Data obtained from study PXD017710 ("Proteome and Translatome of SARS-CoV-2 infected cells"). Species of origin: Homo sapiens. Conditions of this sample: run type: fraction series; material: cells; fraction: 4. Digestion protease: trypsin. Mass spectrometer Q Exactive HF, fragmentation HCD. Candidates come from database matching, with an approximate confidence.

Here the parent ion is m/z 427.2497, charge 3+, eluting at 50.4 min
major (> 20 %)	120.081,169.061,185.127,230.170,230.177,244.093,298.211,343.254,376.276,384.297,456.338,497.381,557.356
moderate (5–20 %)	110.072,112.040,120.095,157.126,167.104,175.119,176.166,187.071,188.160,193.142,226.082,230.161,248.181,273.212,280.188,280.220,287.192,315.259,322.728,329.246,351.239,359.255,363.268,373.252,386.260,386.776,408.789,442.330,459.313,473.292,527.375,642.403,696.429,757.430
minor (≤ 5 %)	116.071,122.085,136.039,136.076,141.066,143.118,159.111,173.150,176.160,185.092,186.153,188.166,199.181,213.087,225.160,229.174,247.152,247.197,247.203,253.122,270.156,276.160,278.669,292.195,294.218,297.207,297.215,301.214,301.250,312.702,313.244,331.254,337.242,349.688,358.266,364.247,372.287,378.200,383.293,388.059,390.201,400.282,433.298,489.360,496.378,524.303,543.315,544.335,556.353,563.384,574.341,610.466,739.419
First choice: (tmt)-LLADDM(ox)K(tmt)
Est. probability: 98%
Alternatives: nothing close
Mods: a TMT 6/10/11-plex tag on the N-terminus, oxidation on M6 and a TMT 6/10/11-plex tag on K7; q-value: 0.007; Source protein: Long-chain-fatty-acid--CoA ligase 5 (ACSL5, Q9ULC5); Position in protein: 335-341; Order taken from the database: none
Peak assignments:
mz,ion
230.17,whole tag
315.26,a1
343.25,b1
358.27,y1-H2O
376.28,y1
456.34,b2
459.31,y2-CH4SO
527.38,b3
574.34,y3-CH4SO
642.40,b4
739.42,b5-H2O
757.43,b5